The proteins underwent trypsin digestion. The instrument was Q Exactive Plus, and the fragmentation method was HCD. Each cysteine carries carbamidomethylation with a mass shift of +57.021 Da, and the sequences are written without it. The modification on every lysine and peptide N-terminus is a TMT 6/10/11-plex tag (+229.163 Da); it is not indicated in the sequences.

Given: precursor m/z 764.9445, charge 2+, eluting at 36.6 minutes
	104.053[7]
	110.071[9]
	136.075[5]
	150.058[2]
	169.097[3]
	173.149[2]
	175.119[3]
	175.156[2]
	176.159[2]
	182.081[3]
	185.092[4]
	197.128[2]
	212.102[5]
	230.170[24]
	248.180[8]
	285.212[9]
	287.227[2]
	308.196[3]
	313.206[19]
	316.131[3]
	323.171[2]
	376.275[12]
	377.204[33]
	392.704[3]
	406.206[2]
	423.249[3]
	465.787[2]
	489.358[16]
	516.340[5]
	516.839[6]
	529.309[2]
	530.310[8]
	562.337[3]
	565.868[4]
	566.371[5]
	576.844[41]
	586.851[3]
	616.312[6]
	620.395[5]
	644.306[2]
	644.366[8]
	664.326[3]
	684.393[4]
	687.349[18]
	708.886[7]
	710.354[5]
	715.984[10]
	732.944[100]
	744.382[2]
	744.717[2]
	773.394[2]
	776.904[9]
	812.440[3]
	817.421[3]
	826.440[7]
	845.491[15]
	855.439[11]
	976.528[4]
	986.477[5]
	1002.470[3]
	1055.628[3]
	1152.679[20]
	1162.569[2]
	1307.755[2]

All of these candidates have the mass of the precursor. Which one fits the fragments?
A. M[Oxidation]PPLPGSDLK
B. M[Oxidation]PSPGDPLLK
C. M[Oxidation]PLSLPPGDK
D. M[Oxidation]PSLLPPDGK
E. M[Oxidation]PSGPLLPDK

A

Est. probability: 0.99
Fragment matches:
- 104.053: immonium M
- 230.170: cleaved tag
- 308.196: int(PPL)
- 376.275: y1
- 377.204: b1
- 423.249: y6++
- 489.358: y2
- 576.844: y9++
- 620.395: b4-CH4SO
- 684.393: b4
- 732.944: prec-CH4SO++
- 845.491: y6
- 976.528: b8-CH4SO
- 1055.628: y8
- 1152.679: y9